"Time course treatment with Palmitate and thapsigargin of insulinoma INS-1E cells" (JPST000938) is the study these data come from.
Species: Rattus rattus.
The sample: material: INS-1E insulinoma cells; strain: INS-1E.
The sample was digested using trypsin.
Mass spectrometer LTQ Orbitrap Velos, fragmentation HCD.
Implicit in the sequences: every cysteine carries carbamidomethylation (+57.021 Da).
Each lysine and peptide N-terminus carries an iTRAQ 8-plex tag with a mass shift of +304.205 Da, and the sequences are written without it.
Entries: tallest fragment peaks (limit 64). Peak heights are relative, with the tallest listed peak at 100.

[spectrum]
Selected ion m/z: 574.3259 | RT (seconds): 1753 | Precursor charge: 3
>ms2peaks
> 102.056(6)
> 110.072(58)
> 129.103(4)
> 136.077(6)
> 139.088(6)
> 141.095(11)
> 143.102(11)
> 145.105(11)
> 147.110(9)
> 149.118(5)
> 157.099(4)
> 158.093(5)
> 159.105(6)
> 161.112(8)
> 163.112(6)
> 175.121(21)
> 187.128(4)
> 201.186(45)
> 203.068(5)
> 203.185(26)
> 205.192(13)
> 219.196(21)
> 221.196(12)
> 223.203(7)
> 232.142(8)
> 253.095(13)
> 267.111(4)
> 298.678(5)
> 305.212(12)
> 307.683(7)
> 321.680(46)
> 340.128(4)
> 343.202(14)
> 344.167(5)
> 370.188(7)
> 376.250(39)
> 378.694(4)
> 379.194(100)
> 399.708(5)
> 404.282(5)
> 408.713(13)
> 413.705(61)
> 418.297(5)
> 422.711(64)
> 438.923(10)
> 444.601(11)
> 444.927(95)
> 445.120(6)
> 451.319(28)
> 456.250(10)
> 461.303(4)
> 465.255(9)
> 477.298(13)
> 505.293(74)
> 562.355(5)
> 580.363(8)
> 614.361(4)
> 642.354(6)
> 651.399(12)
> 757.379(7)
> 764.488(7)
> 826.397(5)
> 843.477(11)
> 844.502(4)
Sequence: AEHDSILAEK - very high
Modified residues: only the fixed ones
Mass error: -3.4 ppm
Explained intensity: 55%
Bonds covered: 9 of 9
Protein match: Threonine--tRNA ligase 1, cytoplasmic (Tars1, Q5XHY5)
Location: 38-47
Observed mass: 1719.956 Da
Order not fixed by the main ion series: none
Peaks accounted for: 102.056 [immonium E], 110.072 [immonium H], 203.068 [int(DS)], 253.095 [int(HD)], 267.111 [int(EH)], 305.212 [cleaved tag], 321.680 [b3(2+)], 340.128 [int(HDS)], 370.188 [b4-18(2+)], 376.250 [b1], 379.194 [b4(2+)], 413.705 [b5-18(2+)], 422.711 [b5(2+)], 451.319 [y1], 477.298 [a2], 505.293 [b2], 562.355 [y2-18], 580.363 [y2], 614.361 [a3], 642.354 [b3], 651.399 [y3], 757.379 [b4], 764.488 [y4], 826.397 [b5-18]